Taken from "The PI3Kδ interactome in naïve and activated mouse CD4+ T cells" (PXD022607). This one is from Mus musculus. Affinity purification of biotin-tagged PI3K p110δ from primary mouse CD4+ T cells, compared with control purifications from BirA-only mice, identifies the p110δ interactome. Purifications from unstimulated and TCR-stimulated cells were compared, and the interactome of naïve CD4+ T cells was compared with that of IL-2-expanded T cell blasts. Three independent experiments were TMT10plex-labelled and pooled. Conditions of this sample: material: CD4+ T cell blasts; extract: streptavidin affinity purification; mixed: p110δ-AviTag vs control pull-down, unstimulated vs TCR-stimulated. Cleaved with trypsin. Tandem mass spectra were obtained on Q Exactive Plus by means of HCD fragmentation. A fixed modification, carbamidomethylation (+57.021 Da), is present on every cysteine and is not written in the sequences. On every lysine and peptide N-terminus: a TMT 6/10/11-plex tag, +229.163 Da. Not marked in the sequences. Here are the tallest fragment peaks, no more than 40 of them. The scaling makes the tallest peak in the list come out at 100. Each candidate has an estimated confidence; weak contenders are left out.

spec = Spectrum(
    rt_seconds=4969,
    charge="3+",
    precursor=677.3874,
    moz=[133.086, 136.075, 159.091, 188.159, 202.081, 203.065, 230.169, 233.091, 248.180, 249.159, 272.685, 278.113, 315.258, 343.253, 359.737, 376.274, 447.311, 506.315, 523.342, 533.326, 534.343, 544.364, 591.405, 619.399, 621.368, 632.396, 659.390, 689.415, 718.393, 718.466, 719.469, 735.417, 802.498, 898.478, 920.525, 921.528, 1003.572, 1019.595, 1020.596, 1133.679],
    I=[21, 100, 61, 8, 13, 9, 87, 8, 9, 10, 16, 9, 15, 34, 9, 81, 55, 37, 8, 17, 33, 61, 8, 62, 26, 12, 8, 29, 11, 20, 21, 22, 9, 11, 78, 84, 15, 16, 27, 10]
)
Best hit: LYLVSDVLYNSSAK [very strong, 99%]
Theoretical neutral mass: 2029.1501 Da | Explained intensity: 69% | Bonds covered: 12 of 13 | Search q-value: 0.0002 | Protein: U2 snRNP-associated SURP motif-containing protein (U2surp, Q6NV83) | Residues: 595-608 | Precursor neutral mass: 2029.140 Da | Order not fixed by the main ion series: S5-D6
Marked peaks: 136.08 (imm Y) | 230.17 (tag ion) | 921.53 (b6+i) | 376.27 (y1) | 920.53 (b6) | 619.40 (b3) | 447.31 (y2) | 506.32 (b2) | 343.25 (b1) | 534.34 (y3) | 621.37 (y4) | 735.42 (y5) | 718.47 (b4) | 1019.60 (b7) | 315.26 (a1) | 202.08 (internal NS) | 898.48 (y6) | 718.39 (y5-NH3) | 203.07 (internal SD) | 278.11 (internal YN) | 591.41 (a3)